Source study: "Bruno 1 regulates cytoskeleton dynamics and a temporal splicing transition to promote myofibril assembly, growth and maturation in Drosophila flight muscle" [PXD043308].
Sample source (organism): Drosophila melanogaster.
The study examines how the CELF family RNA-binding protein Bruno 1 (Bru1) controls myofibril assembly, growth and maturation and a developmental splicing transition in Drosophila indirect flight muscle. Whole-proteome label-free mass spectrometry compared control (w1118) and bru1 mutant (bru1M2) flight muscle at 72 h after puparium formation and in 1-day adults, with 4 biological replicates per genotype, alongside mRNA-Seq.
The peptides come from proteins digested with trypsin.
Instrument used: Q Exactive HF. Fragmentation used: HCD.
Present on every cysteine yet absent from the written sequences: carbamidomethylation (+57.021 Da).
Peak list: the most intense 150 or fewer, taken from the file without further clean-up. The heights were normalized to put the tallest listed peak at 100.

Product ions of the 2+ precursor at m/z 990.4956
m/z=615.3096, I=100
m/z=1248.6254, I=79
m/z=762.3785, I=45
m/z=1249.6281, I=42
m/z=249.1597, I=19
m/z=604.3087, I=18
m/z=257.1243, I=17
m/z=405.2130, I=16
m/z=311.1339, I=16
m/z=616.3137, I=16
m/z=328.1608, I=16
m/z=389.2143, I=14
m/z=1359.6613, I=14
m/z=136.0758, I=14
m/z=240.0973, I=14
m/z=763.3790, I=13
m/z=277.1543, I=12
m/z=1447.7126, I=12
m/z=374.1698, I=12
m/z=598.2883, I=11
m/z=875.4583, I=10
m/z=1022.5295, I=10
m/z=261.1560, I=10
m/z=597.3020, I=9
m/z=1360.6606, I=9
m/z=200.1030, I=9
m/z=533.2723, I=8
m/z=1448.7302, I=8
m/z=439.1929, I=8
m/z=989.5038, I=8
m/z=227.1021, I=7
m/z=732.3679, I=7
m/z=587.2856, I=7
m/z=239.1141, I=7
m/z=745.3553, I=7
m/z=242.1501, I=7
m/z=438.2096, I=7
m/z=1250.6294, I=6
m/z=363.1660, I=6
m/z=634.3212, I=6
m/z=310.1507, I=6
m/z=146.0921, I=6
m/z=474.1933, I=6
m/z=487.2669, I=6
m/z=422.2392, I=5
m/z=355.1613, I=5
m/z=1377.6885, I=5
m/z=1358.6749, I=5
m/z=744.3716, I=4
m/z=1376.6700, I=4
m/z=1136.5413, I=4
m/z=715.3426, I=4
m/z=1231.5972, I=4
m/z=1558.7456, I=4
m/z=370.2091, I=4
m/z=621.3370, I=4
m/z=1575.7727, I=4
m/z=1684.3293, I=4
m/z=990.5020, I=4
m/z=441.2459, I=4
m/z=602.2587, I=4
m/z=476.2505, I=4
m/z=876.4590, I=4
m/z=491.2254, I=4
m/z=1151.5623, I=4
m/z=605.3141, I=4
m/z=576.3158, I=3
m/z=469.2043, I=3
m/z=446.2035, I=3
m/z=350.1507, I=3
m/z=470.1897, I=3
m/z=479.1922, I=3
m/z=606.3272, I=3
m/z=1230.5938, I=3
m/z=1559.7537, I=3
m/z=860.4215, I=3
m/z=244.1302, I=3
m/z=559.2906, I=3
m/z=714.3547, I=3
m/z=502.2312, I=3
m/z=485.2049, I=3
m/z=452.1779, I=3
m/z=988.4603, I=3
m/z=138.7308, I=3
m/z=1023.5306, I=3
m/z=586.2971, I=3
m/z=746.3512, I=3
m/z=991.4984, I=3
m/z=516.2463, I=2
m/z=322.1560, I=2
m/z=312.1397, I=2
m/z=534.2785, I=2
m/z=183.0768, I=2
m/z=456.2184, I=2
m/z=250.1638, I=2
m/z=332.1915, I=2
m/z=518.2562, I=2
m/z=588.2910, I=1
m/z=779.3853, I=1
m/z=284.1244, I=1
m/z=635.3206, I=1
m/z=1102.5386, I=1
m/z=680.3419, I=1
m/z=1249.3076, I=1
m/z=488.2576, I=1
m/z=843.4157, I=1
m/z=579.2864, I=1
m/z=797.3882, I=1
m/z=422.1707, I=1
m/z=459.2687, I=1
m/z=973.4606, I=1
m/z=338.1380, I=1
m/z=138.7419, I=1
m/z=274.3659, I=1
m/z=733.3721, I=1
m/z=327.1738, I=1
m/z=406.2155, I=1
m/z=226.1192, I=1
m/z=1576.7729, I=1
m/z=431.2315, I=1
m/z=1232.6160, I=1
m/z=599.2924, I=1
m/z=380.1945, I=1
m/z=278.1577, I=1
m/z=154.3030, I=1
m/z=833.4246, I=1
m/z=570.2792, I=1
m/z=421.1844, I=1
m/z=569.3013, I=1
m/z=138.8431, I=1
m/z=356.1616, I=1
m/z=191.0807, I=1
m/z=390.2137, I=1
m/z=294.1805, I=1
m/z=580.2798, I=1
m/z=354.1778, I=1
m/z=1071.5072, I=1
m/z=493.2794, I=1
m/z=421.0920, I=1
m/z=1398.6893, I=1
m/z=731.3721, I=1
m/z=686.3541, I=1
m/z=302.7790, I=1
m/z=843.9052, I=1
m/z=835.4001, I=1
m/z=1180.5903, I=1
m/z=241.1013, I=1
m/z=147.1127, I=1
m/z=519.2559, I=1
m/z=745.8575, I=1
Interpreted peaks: 136.0758 imm Y, 147.1127 y1, 200.1030 internal QA, 226.1192 internal QP, 227.1021 internal PE, 242.1501 internal LQ, 244.1302 y2-NH3, 249.1597 a2, 250.1638 a2 13C, 257.1243 internal QQ, 261.1560 y2, 277.1543 b2, 278.1577 b2 13C, 284.1244 internal PEG, 328.1608 internal QQA, 332.1915 y3, 355.1613 internal QPE, 356.1616 internal PEF-H2O, 370.2091 internal LQQ, 374.1698 internal PEF, 389.2143 y4, 390.2137 y4 13C, 405.2130 b3, 406.2155 b3 13C, 441.2459 internal LQQA, 456.2184 internal QQAQ, 469.2043 internal PEGAN, 502.2312 internal QPEF, 516.2463 b4-NH3, 518.2562 y5, 519.2559 y5 13C, 533.2723 b4, 534.2785 b4 13C, 576.3158 a5, 586.2971 b5-H2O, 587.2856 b5-NH3, 588.2910 b5-NH3 13C, 597.3020 y6-H2O, 598.2883 y6-NH3, 599.2924 y6-NH3 13C, 604.3087 b5, 605.3141 b5 13C, 615.3096 y6, 616.3137 y6 13C, 634.3212 internal PEFIF, 635.3206 internal PEFIF 13C, 714.3547 b6-H2O, 715.3426 b6-NH3, 731.3721 internal PEFIFP, 732.3679 b6, 733.3721 b6 13C, 744.3716 y7-H2O, 745.3553 y7-NH3, 762.3785 y7, 763.3790 y7 13C, 779.3853 y14-H2O++, 843.4157 y15-H2O++, 843.9052 y15-NH3++, 875.4583 y8, 876.4590 y8 13C, 990.5020 precursor++, 1022.5295 y9, 1023.5306 y9 13C, 1151.5623 y10, 1231.5972 y11-NH3, 1248.6254 y11, 1249.6281 y11 13C, 1250.6294 y11 13C2, 1358.6749 y12-H2O, 1359.6613 y12-NH3, 1360.6606 y12-NH3 13C, 1447.7126 y13, 1558.7456 y14-NH3, 1559.7537 y14-NH3 13C, 1575.7727 y14, 1576.7729 y14 13C
Sequence: YLQQAQPEFIFPEGANK [99%]
Formula: C92H134N22O27 | Calculated mass: 1978.9789 Da | Backbone bonds with an ion: 15 of 16 | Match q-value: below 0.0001